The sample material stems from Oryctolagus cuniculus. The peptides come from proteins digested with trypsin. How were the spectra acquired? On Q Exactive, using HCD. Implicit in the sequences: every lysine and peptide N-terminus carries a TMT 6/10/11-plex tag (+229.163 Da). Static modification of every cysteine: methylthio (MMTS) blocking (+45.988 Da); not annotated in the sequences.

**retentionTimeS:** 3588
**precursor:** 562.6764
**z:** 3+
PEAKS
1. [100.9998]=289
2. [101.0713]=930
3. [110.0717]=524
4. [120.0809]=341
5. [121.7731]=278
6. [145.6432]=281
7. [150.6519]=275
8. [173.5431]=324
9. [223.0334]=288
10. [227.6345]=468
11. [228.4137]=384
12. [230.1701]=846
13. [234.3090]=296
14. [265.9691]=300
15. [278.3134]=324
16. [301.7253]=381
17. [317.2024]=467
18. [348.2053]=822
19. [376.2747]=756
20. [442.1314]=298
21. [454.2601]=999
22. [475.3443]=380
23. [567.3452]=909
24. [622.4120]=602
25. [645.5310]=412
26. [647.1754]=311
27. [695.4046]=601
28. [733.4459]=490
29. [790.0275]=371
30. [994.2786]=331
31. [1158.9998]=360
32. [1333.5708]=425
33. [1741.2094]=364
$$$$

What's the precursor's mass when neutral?
1685.007 Da, found by subtracting 1.00728 from the m/z and multiplying the difference by 3.

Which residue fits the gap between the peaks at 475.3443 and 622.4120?
Spacing 147.0677 -> phenylalanine (F), residue mass 147.0684.

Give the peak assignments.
{"y1": 376.2747, "y2": 475.3443, "y3": 622.4120, "b1": 317.2024, "b2": 454.2601, "b2^2": 227.6345, "b3": 567.3452, "b4": 695.4046, "b4^2": 348.2053, "y4-NH3": 733.4459, "imm. Q": 101.0713, "imm. H": 110.0717, "imm. F": 120.0809, "whole tag": 230.1701}

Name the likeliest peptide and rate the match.
SHLQLQQFVK, probability 99%

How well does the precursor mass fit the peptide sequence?
Calculation gives m/z 562.6749, hence an error of +2.6 ppm.

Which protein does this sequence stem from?
Cytochrome P450 2J1 (CYP2J1, P52786), residues 64 to 73 (not unique: other genes encoding it, 1).